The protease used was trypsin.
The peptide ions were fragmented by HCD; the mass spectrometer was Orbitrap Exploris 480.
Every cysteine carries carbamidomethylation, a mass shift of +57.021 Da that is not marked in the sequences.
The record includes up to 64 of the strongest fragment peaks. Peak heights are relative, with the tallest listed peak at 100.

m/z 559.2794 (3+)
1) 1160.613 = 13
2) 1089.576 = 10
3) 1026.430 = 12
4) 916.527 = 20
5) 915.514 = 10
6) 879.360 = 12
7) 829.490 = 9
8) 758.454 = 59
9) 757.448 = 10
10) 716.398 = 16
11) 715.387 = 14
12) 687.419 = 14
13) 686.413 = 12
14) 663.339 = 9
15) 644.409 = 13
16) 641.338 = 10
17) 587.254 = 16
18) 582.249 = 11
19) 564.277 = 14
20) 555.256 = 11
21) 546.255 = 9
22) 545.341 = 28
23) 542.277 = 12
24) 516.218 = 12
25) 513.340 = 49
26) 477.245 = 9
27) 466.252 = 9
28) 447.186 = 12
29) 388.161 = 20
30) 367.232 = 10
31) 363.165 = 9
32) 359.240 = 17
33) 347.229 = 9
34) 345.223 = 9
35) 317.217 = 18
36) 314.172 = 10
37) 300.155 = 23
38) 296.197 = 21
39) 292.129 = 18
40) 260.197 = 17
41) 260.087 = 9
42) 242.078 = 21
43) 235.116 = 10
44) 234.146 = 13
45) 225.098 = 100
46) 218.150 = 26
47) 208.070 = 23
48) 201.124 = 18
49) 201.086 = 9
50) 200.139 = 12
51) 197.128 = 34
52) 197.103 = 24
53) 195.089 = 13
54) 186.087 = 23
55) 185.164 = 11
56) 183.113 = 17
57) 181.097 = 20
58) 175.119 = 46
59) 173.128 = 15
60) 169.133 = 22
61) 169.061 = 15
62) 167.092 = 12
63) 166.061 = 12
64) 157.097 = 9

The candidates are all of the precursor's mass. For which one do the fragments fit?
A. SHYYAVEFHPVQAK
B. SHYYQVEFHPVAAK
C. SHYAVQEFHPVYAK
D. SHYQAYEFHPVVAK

SHYQAYEFHPVVAK, labeled D.

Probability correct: 99%
Peak assignments: 197.103 (a2), 200.139 (y2-H2O), 201.124 (y2-NH3), 218.150 (y2), 225.098 (b2), 296.197 (PVV internal), 317.217 (y3), 363.165 (YQA internal), 367.232 (PVVA internal), 388.161 (b3), 513.340 (y5), 516.218 (b4), 582.249 (b9(2+)), 587.254 (b5), 879.360 (b7), 1026.430 (b8), 1089.576 (y9), 1160.613 (y10)